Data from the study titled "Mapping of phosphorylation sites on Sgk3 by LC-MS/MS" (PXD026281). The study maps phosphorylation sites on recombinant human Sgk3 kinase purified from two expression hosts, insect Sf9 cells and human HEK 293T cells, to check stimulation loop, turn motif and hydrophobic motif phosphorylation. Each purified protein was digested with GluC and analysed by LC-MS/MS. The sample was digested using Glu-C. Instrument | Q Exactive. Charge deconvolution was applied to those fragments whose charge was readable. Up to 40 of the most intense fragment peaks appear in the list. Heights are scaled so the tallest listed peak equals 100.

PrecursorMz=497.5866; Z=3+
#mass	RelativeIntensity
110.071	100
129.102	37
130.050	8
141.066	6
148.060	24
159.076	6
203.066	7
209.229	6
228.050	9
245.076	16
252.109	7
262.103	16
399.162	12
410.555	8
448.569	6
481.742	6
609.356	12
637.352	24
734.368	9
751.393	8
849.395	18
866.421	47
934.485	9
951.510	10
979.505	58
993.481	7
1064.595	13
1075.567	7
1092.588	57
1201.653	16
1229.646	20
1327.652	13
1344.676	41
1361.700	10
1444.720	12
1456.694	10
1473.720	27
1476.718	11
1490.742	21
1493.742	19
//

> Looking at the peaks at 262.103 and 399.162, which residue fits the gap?
Here the gap is 137.059, a match for histidine (H) with its residue mass of 137.059.

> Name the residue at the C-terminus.
E, glutamate.

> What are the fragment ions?
- y1+, 148.060
- y2+, 262.103
- y3+, 399.162
- b5+, 637.352
- b6+, 751.393
- b7+, 866.421
- b8+, 979.505
- b9+, 1092.588
- b10+, 1229.646
- y1-H2O+, 130.050
- y2-NH3+, 245.076
- b6-NH3+, 734.368
- b7-NH3+, 849.395
- b8-NH3++, 481.742
- b9-NH3+, 1075.567
- a5+, 609.356
- a8+, 951.510
- a9+, 1064.595
- a10+, 1201.653
- parent+, 1490.742
- internal HN, 252.109
- immonium H, 110.071

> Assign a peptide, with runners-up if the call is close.
1. NKRTHNDIIHNE [99%]

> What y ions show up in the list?
y1, y2 and y3.